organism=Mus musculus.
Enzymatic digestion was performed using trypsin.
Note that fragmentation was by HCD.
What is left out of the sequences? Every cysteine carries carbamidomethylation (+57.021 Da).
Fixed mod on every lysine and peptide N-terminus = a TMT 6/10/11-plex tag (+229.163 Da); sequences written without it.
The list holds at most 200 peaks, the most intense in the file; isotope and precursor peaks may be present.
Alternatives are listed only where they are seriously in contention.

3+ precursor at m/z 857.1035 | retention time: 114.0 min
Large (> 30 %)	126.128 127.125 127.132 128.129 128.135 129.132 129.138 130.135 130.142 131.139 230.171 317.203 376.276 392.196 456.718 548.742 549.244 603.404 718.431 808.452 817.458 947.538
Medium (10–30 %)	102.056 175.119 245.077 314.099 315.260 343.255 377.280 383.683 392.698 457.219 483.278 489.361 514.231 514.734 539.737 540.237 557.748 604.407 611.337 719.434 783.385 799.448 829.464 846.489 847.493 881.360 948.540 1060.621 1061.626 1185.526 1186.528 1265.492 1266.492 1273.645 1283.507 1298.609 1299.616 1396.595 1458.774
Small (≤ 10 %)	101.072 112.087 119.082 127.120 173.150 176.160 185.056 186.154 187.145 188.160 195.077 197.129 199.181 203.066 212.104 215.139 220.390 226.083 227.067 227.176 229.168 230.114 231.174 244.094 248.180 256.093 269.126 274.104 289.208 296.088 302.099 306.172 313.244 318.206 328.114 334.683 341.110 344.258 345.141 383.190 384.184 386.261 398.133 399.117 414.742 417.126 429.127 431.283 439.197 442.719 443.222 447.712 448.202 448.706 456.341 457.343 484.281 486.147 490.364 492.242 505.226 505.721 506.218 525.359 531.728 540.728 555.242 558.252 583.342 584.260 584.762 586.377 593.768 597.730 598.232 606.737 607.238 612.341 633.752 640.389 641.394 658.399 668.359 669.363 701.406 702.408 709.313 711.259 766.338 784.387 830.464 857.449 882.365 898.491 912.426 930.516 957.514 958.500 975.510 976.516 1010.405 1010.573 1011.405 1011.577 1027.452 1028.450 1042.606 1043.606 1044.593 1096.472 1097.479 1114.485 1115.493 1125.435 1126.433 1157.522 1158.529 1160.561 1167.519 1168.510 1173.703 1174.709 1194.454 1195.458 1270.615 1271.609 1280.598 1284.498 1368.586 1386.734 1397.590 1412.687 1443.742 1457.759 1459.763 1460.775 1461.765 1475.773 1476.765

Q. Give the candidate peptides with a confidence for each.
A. SPS(ph)QGDEDSALILTQDNLK - strong

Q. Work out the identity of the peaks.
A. y1 (376.276), y2 (489.361), y3 (603.404), y4 (718.431), y5 (846.489), y6 (947.538), y7 (1060.621), y8 (1173.703), b1 (317.203), b4 (709.313), b5 (766.338), b6 (881.360), b7 (1010.405), b8 (1125.435), b10 (1283.507), b11 (1396.595), y3-NH3 (586.377), y4-NH3 (701.406), y5-NH3 (829.464), y5-H2O^2 (414.742), y6-NH3 (930.516), y7-H2O (1042.606), b3-H3PO4 (483.278), b4-H3PO4 (611.337), b5-H3PO4 (668.359), b6-H3PO4 (783.385), b7-H3PO4 (912.426), b8-H3PO4 (1027.452), b9-H3PO4 (1114.485), b9-H2O (1194.454), b10-H3PO4 (1185.526), b10-H2O (1265.492), b11-H3PO4 (1298.609), a1 (289.208), a2 (386.261), a11 (1368.586), internal DS-H2O (185.056), internal LT-CO (187.145), internal LT-H2O (197.129), internal LI-CO (199.181), internal DS (203.066), internal TQ-H2O (212.104), internal LT (215.139), internal DE-H2O (227.067), internal LI (227.176), internal TQ (230.114), internal QD (244.094), internal DE (245.077), internal DSA-H2O (256.093), internal DSA (274.104), internal GDE (302.099), internal TQD (345.141), internal GDED (417.126), immonium Q (101.072), immonium E (102.056), cleaved tag (230.171), reporter (126.128), reporter (127.120), reporter (127.125), reporter (127.132), reporter (128.129), reporter (128.135), reporter (129.132), reporter (129.138), reporter (130.135), reporter (130.142), reporter (131.139), cleaved tag+i (231.174), b1+i (318.206), y1+i (377.280), b3-H3PO4+i (484.281), y2+i (490.364), y3+i (604.407), b4-H3PO4+i (612.341), b5-H3PO4+i (669.363), y4-NH3+i (702.408), y4+i (719.434), b6-H3PO4+i (784.387), y5-NH3+i (830.464), y5+i (847.493), b6+i (882.365), y6+i (948.540), b7+i (1011.405), b8-H3PO4+i (1028.450), y7+i (1061.626), b9-H3PO4+i (1115.493), b8+i (1126.433), y8+i (1174.709), b10-H3PO4+i (1186.528), b9-H2O+i (1195.458), b10-H2O+i (1266.492), b11-H3PO4+i (1299.616), b11+i (1397.590)

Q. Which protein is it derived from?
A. Phosphatidylinositol-3-phosphate phosphatase MTMR7 (Mtmr7, Q9Z2C9), residues 593 to 611.

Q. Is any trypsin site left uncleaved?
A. No missed cleavages.

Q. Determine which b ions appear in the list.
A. b1, b4, b5, b6, b7, b8, b10 and b11.